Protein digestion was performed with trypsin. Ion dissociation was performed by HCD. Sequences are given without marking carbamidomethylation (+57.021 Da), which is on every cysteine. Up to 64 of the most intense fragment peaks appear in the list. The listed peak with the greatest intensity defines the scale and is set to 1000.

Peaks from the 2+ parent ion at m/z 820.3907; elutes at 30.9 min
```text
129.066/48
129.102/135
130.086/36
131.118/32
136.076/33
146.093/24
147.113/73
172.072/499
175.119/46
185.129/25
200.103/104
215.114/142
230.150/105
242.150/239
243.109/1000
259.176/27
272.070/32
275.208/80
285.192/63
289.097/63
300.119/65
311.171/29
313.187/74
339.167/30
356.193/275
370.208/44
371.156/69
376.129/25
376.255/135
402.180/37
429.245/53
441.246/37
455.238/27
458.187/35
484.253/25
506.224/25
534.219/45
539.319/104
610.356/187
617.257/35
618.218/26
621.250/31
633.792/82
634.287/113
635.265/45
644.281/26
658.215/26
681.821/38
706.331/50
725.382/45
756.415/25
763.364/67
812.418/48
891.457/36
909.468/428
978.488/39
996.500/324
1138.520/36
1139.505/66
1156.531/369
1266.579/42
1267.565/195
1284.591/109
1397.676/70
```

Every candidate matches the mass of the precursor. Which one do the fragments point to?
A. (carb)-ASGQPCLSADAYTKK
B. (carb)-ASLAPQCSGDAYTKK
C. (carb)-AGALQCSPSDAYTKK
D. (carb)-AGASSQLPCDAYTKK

C; (carb)-AGALQCSPSDAYTKK. Ion matches (b and y): 7 for A, 7 for B, 19 for C and 10 for D.

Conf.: 0.99
Fragment assignments:
- 147.113: y1
- 275.208: y2
- 376.255: y3
- 539.319: y4
- 610.356: y5
- 725.382: y6
- 812.418: y7
- 909.468: y8
- 455.238: y8²⁺
- 996.500: y9
- 1156.531: y10
- 1284.591: y11
- 1397.676: y12
- 763.364: y14²⁺
- 172.072: b2
- 243.109: b3
- 356.193: b4
- 484.253: b5
- 644.281: b6
- 129.102: y1-H2O
- 130.086: y1-NH3
- 891.457: y8-H2O
- 978.488: y9-H2O
- 1138.520: y10-H2O
- 1139.505: y10-NH3
- 1266.579: y11-H2O
- 1267.565: y11-NH3
- 633.792: y11-H2O²⁺
- 634.287: y11-NH3²⁺
- 215.114: a3
- 129.066: internal-GA
- 185.129: internal-AL
- 230.150: internal-TK
- 242.150: internal-LQ
- 289.097: internal-QC
- 300.119: internal-PSD
- 313.187: internal-ALQ
- 370.208: internal-GALQ
- 371.156: internal-PSDA
- 376.129: internal-QCS
- 402.180: internal-LQC
- 534.219: internal-PSDAY
- 635.265: internal-PSDAYT
- 136.076: Imm-Y